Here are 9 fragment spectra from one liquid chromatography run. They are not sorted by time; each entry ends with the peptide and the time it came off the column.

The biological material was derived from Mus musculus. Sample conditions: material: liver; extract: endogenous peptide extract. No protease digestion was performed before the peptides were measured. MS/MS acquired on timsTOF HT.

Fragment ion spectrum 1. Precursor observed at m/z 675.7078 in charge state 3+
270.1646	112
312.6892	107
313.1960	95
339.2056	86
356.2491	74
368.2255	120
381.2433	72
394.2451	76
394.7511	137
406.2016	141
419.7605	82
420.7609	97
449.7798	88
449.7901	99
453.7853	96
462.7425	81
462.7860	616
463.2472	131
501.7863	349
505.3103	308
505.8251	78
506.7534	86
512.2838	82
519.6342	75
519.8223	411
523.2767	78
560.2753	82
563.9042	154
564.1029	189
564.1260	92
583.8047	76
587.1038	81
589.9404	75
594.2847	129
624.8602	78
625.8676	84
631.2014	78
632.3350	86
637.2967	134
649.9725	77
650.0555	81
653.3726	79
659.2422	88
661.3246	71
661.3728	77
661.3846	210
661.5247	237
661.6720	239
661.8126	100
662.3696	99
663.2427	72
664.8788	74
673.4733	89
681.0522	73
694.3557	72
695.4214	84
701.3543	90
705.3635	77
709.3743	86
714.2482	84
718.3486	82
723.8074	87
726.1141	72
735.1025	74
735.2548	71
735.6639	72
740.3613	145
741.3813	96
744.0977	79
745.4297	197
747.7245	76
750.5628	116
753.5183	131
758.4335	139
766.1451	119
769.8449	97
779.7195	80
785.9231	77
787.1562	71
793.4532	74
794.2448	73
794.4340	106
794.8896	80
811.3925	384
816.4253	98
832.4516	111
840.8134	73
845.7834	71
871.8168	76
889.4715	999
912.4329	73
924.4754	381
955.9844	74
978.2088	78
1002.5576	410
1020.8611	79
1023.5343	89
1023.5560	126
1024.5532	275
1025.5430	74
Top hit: (-17.03)-QEAKTQAALVLGSLEARKE
Estimated confidence: 99%
Fragment assignments: 632.3350 (y5); 745.4297 (y6); 832.4516 (y7); 889.4715 (y8); 1002.5576 (y9); 501.7863 (y9++); 793.4532 (y15++); 740.3613 (b7); 811.3925 (b8); 406.2016 (b8++); 924.4754 (b9); 462.7425 (b9++); 1023.5560 (b10); 512.2838 (b10++)
Recorded at 33.1 min

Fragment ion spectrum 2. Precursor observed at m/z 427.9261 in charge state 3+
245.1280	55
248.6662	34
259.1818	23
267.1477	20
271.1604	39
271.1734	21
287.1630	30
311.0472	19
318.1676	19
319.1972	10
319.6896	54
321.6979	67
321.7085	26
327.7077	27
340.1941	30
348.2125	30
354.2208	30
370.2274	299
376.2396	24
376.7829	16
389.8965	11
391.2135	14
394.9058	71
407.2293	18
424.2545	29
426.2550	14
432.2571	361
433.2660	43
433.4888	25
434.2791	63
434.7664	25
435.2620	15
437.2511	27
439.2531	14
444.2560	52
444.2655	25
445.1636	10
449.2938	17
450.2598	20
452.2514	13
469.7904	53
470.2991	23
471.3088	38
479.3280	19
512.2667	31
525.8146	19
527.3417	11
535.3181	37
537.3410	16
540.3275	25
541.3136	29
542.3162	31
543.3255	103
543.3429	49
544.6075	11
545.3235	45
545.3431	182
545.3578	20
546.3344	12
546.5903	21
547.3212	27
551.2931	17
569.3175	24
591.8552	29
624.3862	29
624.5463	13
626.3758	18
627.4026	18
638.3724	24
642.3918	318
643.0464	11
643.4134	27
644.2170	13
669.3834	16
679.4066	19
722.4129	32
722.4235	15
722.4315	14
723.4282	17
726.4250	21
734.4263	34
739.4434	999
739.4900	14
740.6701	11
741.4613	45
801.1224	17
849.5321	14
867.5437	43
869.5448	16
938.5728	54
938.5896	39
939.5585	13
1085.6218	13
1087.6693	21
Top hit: VPFAKPPLGSLR
Estimated confidence: 99%
Fragment assignments: 432.2571 (y4); 545.3431 (y5); 642.3918 (y6); 321.6979 (y6++); 739.4434 (y7); 370.2274 (y7++); 867.5437 (y8); 434.2791 (y8++); 938.5728 (y9); 469.7904 (y9++); 591.8552 (y11++); 394.9058 (y11+++); 543.3255 (b5); 271.1734 (y2-NH3); 624.3862 (y6-H2O); 722.4235 (y7-NH3); 849.5321 (y8-H2O); 545.3235 (b11-H2O++); 245.1280 (int. PF); 452.2514 (int. PPLGS); 541.3136 (int. PFAKP)
Recorded at 27.6 min

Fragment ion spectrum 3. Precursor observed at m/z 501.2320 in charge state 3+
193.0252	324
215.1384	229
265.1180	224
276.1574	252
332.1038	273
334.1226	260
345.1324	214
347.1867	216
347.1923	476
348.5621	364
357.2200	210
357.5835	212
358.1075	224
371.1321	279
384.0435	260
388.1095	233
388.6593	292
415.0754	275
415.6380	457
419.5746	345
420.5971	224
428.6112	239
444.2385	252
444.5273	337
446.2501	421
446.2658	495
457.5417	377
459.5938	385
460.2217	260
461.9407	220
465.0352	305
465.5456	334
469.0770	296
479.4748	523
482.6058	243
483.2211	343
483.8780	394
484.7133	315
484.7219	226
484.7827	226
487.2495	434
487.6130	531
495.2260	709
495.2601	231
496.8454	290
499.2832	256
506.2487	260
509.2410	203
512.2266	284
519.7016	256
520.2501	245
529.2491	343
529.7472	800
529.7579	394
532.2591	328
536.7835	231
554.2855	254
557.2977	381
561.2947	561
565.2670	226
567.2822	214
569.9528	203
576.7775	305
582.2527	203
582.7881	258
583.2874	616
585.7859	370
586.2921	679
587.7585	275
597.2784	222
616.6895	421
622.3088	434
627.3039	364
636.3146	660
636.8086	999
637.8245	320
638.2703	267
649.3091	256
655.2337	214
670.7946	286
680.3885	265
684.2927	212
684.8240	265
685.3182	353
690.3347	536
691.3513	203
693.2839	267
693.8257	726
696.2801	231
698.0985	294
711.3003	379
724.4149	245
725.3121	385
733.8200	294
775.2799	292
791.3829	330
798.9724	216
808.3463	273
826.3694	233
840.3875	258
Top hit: DDTLHETEDVKEA
Estimated confidence: 99%
Fragment assignments: 347.1923 (y3); 446.2658 (y4); 561.2947 (y5); 690.3347 (y6); 791.3829 (y7); 529.2491 (y9++); 585.7859 (y10++); 636.3146 (y11++); 693.8257 (y12++); 332.1038 (b3); 582.2527 (b5); 711.3003 (b6); 520.2501 (y9-H2O++); 576.7775 (y10-H2O++); 627.3039 (y11-H2O++); 684.8240 (y12-H2O++); 685.3182 (y12-NH3++); 693.2839 (b6-H2O); 519.7016 (b9-H2O++); 495.2260 (precursor-H2O+++)
Recorded at 11.3 min

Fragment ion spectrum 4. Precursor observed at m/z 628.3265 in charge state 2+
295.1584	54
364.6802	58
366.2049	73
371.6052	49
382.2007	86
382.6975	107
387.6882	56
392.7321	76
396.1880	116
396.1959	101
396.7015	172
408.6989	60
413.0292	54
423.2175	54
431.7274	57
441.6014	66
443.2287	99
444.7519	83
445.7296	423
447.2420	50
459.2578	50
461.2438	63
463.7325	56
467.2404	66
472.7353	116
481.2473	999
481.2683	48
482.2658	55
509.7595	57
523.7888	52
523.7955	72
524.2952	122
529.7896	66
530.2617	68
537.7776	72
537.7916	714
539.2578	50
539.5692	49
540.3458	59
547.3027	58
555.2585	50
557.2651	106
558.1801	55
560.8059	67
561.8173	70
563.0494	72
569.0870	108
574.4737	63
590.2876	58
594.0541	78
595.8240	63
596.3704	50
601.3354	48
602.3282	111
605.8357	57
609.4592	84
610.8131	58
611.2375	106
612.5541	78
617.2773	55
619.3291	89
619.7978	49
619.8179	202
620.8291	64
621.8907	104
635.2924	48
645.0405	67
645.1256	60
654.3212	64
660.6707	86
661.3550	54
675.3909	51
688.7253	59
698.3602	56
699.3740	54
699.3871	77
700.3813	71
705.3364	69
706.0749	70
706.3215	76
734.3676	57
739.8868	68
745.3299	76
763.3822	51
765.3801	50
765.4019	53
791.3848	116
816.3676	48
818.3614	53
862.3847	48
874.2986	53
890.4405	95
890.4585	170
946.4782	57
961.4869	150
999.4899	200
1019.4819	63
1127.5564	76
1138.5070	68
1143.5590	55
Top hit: KQADNPHVALY
Estimated confidence: 99%
Fragment assignments: 366.2049 (y3); 602.3282 (y5); 699.3871 (y6); 999.4899 (y9); 1127.5564 (y10); 443.2287 (b4); 557.2651 (b5); 654.3212 (b6); 791.3848 (b7); 396.1959 (b7++); 890.4405 (b8); 445.7296 (b8++); 961.4869 (b9); 481.2473 (b9++); 537.7916 (b10++); 539.2578 (b5-H2O); 472.7353 (b9-NH3++); 619.3291 (precursor-H2O++); 619.8179 (precursor-NH3++)
Recorded at 15.3 min

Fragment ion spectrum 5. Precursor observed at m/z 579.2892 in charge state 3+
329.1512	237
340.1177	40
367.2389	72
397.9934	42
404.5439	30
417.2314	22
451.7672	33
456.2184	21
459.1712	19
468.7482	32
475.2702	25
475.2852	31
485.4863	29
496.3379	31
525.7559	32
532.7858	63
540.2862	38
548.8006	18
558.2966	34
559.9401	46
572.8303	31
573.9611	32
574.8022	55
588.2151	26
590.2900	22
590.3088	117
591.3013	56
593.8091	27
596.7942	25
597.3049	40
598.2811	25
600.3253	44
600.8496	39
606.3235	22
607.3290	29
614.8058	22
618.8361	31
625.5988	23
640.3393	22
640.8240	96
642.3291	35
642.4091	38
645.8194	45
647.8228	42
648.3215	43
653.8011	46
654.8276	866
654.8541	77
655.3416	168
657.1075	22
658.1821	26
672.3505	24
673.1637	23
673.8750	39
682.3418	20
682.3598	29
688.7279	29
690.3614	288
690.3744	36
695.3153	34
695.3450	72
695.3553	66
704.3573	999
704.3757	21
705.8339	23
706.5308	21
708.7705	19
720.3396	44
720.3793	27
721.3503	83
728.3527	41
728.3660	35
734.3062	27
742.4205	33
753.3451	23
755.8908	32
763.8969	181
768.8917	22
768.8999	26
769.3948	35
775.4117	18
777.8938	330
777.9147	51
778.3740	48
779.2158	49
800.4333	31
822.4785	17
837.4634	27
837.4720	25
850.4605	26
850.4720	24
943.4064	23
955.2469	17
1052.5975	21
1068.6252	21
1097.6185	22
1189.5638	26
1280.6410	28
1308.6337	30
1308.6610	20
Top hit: LPRKPEEVDDEVFY
Estimated confidence: 99%
Fragment assignments: 329.1512 (y2); 367.2389 (b3); 850.4720 (b7); 475.2702 (b8++); 532.7858 (b9++); 590.3088 (b10++); 1308.6337 (b11); 654.8276 (b11++); 704.3573 (b12++); 777.8938 (b13++); 417.2314 (b7-NH3++); 645.8194 (b11-H2O++); 695.3553 (b12-H2O++); 768.8917 (b13-H2O++); 769.3948 (b13-NH3++); 822.4785 (a7); 1280.6410 (a11); 459.1712 (int. EVDD)
Recorded at 24.8 min

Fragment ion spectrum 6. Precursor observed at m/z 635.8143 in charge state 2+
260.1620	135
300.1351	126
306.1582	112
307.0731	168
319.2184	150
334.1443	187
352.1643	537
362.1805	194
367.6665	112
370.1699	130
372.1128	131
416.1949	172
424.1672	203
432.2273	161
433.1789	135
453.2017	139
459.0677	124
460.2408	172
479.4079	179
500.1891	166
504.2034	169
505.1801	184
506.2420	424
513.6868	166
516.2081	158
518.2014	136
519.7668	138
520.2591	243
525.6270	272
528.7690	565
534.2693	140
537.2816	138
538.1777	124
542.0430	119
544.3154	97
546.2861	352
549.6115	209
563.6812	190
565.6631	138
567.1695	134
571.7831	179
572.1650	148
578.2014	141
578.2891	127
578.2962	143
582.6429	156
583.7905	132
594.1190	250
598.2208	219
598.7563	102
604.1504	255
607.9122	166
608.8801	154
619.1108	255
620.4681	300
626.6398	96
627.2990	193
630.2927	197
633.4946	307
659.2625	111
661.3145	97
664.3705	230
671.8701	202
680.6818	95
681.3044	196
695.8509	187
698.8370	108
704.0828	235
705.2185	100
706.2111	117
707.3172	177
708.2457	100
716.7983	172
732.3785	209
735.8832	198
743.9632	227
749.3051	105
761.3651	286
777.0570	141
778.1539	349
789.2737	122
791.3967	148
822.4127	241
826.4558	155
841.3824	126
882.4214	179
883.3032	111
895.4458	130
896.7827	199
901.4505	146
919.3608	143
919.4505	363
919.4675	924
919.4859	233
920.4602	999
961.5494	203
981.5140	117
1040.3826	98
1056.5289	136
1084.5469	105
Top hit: DVHPDYGARIQ
Estimated confidence: 99%
Fragment assignments: 260.1620 (y2); 544.3154 (y5); 822.4127 (y7); 919.4675 (y8); 460.2408 (y8++); 1056.5289 (y9); 528.7690 (y9++); 578.2962 (y10++); 352.1643 (b3); 506.2420 (b9++); 901.4505 (y8-H2O); 519.7668 (y9-H2O++); 520.2591 (y9-NH3++); 627.2990 (precursor-NH3++)
Recorded at 12.9 min

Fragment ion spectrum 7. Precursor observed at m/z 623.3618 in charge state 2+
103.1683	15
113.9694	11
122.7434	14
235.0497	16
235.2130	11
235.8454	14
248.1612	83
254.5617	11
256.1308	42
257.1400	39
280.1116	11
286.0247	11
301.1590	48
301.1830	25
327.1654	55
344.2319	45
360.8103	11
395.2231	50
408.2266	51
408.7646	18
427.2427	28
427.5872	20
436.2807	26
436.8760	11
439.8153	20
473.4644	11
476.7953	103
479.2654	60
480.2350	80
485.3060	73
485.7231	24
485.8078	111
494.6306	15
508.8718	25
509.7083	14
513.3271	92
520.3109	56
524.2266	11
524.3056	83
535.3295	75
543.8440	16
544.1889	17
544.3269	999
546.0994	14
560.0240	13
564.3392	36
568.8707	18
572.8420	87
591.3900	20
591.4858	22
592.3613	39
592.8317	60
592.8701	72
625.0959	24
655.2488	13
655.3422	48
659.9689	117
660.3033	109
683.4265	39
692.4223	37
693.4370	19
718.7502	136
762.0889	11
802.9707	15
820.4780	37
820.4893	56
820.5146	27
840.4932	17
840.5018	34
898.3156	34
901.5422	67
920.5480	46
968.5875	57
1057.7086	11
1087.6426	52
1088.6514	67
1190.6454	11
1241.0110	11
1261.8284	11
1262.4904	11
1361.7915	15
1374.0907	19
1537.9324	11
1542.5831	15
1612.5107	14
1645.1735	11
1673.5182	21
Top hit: SAPAVQTKSKKT
Estimated confidence: 99%
Fragment assignments: 248.1612 (y2); 591.3900 (y5); 692.4223 (y6); 820.4893 (y7); 1087.6426 (y10); 544.3269 (y10++); 256.1308 (b3); 327.1654 (b4); 655.3422 (b7); 901.5422 (y8-H2O); 535.3295 (y10-H2O++); 408.2266 (b5-H2O); 344.2319 (int. KSK); 1088.6514 (y10 isotope)
Recorded at 3.9 min

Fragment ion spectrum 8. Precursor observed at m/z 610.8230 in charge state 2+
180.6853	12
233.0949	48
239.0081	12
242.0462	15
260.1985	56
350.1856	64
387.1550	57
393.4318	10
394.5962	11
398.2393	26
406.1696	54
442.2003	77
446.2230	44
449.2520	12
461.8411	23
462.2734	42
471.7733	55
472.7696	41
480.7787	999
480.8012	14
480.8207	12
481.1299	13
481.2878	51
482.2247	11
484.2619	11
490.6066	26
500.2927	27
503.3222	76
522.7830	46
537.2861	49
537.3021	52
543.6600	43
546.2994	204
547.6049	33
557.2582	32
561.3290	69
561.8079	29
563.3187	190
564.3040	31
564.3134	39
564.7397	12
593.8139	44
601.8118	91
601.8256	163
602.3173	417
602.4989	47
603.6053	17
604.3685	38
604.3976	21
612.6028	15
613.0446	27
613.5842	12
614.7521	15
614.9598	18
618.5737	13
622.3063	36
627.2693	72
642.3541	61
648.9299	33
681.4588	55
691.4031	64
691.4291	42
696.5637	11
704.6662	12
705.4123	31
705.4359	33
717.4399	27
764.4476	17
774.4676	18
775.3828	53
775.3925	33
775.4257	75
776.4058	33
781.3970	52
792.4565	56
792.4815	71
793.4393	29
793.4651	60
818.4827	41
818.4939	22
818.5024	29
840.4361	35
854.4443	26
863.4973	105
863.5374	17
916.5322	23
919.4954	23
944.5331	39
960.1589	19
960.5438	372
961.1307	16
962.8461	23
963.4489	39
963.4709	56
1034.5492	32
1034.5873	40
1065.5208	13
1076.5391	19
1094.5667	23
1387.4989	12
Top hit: EMPATKTLSRS
Estimated confidence: 99%
Fragment assignments: 462.2734 (y4); 563.3187 (y5); 691.4031 (y6); 792.4565 (y7); 863.4973 (y8); 960.5438 (y9); 480.7787 (y9++); 546.2994 (y10++); 775.4257 (y7-NH3); 471.7733 (y9-H2O++); 537.2861 (y10-H2O++); 854.4443 (b8-H2O); 233.0949 (a2); 601.8118 (precursor-H2O++); 602.3173 (precursor-NH3++); 398.2393 (int. PATK)
Recorded at 9.7 min

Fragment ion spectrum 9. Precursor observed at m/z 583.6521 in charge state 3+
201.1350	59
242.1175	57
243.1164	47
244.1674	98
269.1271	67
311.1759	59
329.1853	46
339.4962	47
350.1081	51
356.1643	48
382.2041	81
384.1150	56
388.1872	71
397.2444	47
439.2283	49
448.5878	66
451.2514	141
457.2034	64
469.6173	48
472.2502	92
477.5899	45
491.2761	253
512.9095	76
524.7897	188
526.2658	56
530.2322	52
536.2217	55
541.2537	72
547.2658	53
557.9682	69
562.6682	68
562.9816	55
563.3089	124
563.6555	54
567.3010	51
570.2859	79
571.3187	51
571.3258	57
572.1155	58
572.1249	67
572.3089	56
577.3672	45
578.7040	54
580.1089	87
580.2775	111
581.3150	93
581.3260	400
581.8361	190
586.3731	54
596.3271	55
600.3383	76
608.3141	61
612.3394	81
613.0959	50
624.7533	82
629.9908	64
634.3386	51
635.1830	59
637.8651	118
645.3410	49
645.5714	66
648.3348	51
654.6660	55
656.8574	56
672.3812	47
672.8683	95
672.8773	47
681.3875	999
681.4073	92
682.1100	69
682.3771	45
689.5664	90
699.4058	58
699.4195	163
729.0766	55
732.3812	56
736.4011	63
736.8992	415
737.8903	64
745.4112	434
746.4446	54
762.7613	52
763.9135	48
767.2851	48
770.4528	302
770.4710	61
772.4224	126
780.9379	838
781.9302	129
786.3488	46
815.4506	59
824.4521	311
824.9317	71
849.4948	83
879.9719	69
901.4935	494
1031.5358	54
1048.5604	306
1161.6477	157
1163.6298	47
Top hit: TSAQSILFMAKVNNPK
Estimated confidence: 99%
Fragment assignments: 244.1674 (y2); 472.2502 (y4); 571.3187 (y5); 699.4195 (y6); 770.4528 (y7); 901.4935 (y8); 451.2514 (y8++); 1048.5604 (y9); 524.7897 (y9++); 1161.6477 (y10); 581.3260 (y10++); 637.8651 (y11++); 681.3875 (y12++); 745.4112 (y13++); 780.9379 (y14++); 824.4521 (y15++); 388.1872 (b4); 682.3771 (y6-NH3); 1031.5358 (y9-NH3); 672.3812 (y12-H2O++); 672.8683 (y12-NH3++); 736.4011 (y13-H2O++); 736.8992 (y13-NH3++); 772.4224 (y14-NH3++); 815.4506 (y15-H2O++); 242.1175 (b3-H2O); 457.2034 (b5-H2O); 570.2859 (b6-H2O); 329.1853 (int. QSI); 672.8773 (y12-H2O++ isotope)
Recorded at 30.5 min